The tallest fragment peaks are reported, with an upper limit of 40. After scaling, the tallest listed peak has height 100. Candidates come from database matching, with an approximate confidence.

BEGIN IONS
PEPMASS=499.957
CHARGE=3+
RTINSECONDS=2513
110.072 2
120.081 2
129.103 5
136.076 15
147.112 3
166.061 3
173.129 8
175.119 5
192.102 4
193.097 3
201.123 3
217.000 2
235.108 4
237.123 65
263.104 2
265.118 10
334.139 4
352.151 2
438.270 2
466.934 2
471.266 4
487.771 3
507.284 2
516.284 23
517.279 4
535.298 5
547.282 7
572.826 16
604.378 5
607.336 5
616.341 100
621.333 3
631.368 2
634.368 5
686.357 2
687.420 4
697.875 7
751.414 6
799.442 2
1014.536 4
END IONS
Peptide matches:
* VHIGQVIM[Oxidation]SIRTK	0.90
Modifications: oxidation on M8
Chemical formula: C65H116N20O18S
Calculated monoisotopic mass: 1496.8497 Da
Matched intensity: 10%
Backbone bonds with an ion: 7 of 12
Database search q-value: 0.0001
Observed mass: 1496.849 Da
Order taken from the database: I3-Q5, S9-T12
Labelled peaks: 110.072 (Imm-H); 129.103 (y1-H2O); 147.112 (y1); 466.934 (y12 3+); 535.298 (b5); 604.378 (y5); 631.368 (y11 2+); 634.368 (b6); 751.414 (y6)

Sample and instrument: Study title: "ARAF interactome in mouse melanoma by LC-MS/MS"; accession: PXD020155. The sample was obtained from Mus musculus. Sample details: strain: NRAS-mutated mouse melanoma cells; material: cultured melanoma cells; medium: HAM F-12 with 10% fetal bovine serum; extract: anti-ARAF immunoprecipitation, on-bead tryptic digest. Enzyme used for proteolysis: trypsin. Precursors were fragmented using HCD; instrument: Q Exactive HF-X.